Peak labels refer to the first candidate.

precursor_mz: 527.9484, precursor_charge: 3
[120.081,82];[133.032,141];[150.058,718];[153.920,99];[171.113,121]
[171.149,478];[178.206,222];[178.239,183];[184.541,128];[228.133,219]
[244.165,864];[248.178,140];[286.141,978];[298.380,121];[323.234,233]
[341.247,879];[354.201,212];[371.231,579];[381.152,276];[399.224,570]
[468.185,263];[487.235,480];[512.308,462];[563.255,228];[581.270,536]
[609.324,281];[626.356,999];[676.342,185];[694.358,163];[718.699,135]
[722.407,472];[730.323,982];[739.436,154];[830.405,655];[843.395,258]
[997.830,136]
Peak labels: y1 at 150.058, y4 at 487.235, y6 at 730.323, y7 at 843.395, b2 at 171.113, b3 at 286.141, b4 at 399.224, b5 at 512.308, b6 at 626.356, b7 at 739.436, b6-NH3 at 609.324, b7-NH3 at 722.407, a4 at 371.231, LN internal at 228.133, DQH internal at 381.152, DQHS internal at 468.185
Ranked matches:
1. LGDLLNLLDQHSLM | 0.99
Mods: none
Formula: C69H116N18O22S
Backbone bonds with an ion: 9 of 13
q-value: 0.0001
Organism: Trichoplusia ni
Measured neutral mass: 1580.823 Da

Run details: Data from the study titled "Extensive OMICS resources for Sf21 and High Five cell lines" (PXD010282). Species in the dataset: Spodoptera frugiperda and Trichoplusia ni. Conditions of this sample: strain: High Five; material: cells; extract: tryptic peptides, high pH reversed-phase prefractionated; method: MaxQuant Andromeda peak list, HCD FTMS. Digestion enzyme: trypsin. The software merged each recognised isotope cluster into one peak at charge 1.